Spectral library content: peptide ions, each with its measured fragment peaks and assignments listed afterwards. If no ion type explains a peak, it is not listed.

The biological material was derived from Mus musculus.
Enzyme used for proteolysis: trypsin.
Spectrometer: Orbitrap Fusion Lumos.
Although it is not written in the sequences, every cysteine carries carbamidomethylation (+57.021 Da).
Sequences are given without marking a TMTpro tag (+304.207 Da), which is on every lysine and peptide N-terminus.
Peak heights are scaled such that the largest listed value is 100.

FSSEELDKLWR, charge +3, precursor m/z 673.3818
102.056	30	imm(E)
120.081	37	imm(F)
159.092	100	imm(W)
175.120	59	y1
305.215	41	cleaved tag
361.201	10	y2
424.292	13	a1
452.282	14	b1
453.800	34	y4(2+)
474.289	10	y3
539.309	10	b2
626.348	12	b3
755.395	22	b4
772.934	22	b8(2+)
783.933	11	y10(2+)
884.437	25	b5
906.585	20	y4
997.520	9	b6
1112.565	18	b7
1134.683	10	y6
1392.806	8	y8
Assignment confidence: 99%

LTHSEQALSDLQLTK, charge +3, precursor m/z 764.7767
110.072	36	imm(H)
305.217	33	cleaved tag
363.217	18	b4-18(2+)
372.224	46	b4(2+)
418.301	28	b1
427.741	27	b5-18(2+)
436.746	47	b5(2+)
451.323	54	y1
500.776	100	b6(2+)
536.295	76	b7(2+)
552.372	58	y2
592.836	17	b8(2+)
656.409	22	b3
665.461	41	y3
693.872	36	b10(2+)
Assignment confidence: 99%